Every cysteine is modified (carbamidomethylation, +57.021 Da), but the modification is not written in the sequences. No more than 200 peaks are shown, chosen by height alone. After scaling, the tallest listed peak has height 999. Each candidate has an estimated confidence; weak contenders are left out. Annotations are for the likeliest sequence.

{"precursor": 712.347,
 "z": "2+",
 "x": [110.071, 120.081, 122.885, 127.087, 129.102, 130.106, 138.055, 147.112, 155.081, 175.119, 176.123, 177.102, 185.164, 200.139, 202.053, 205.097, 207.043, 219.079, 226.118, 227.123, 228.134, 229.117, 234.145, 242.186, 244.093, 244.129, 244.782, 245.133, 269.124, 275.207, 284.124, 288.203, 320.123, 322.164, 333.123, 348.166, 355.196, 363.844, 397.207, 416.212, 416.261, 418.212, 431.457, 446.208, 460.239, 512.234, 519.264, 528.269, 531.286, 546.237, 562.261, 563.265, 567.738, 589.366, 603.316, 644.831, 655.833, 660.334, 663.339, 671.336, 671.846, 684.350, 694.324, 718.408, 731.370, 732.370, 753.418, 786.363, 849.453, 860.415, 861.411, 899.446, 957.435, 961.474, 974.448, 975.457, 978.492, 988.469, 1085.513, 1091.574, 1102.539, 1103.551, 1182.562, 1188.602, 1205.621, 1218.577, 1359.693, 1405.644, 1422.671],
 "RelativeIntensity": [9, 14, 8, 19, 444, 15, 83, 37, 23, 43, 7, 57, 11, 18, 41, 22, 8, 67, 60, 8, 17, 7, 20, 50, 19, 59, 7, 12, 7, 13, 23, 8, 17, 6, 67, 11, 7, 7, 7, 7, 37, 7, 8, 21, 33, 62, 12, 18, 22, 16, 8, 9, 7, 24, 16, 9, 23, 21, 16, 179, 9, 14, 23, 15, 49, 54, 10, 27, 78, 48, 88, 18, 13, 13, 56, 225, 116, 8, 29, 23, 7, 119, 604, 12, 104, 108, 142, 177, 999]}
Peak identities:
147.112  y1 +K
275.207  y2 +K
589.366  y5 +SNL
718.408  y6 +E
849.453  y7 +M
978.492  y8 +E
1091.574  y9 +L
1205.621  y10 +N
603.316  y10 2+
219.079  b2 +AM[Oxidation]
333.123  b3 +N
446.208  b4 +L
129.102  y1-H2O
961.474  y8-NH3
1188.602  y10-NH3
155.081  b2-CH4SO
269.124  b3-CH4SO
418.212  a4
130.106  y1-H2O iso1
Peptide: AM[Oxidation]NLEMESNLKK
Certainty: high, 90%
Chemical formula: C58H102N16O21S2
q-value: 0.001
Precursor neutral mass: 1422.679 Da
Residues whose order the peaks leave open: A1-M2, S8-L10

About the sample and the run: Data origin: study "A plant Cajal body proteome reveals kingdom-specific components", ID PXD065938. Organism(s): Nicotiana benthamiana. Conditions of this sample: material: leaf nuclear fractions and isolated Cajal bodies; extract: fluorescence-activated sorted nuclei and particles, crosslink reversed; method: label-free, Orbitrap Exploris 480, top20 HCD; pooled peak list. For digestion, trypsin was used. Fragment peaks have been charge-reduced to 1+ wherever their charge could be determined.